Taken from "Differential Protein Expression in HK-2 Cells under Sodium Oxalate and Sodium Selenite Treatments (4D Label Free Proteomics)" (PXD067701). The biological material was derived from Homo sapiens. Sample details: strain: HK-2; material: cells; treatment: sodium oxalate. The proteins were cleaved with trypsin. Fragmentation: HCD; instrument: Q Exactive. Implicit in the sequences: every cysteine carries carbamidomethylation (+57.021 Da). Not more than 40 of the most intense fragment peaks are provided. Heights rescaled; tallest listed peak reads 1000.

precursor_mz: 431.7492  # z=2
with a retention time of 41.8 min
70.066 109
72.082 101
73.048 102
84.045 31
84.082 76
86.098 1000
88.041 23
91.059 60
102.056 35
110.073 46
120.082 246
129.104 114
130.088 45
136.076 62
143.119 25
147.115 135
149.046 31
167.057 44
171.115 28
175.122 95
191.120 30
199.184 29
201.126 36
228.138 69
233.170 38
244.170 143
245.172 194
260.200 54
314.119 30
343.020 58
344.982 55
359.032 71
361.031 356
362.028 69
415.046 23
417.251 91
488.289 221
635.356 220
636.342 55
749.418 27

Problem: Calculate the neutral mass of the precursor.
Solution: From (m/z − 1.00728) × 2 we get 861.484 Da.

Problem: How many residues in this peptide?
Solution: It has 8 residues.

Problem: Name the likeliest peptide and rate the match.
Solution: GGLFAIER - probable

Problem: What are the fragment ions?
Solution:
  175.122 y(1) +R
  417.251 y(3) +IE
  488.289 y(4) +A
  635.356 y(5) +F
  228.138 b(3) +GGL
  143.119 GL-CO internal
  171.115 GL internal
  84.045 E-H2O immonium
  86.098 L/I immonium
  102.056 E immonium
  120.082 F immonium

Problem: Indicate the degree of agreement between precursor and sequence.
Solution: The calculated value is m/z 431.7427, and the resulting error is +15.0 ppm.

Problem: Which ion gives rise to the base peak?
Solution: Ion L/I immonium is the peak at m/z 86.098: the immonium ion of leucine or isoleucine.

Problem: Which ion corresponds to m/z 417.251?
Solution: You are looking at y(3) at m/z 417.251, which corresponds to the last 3 residues (IER), charge 1+.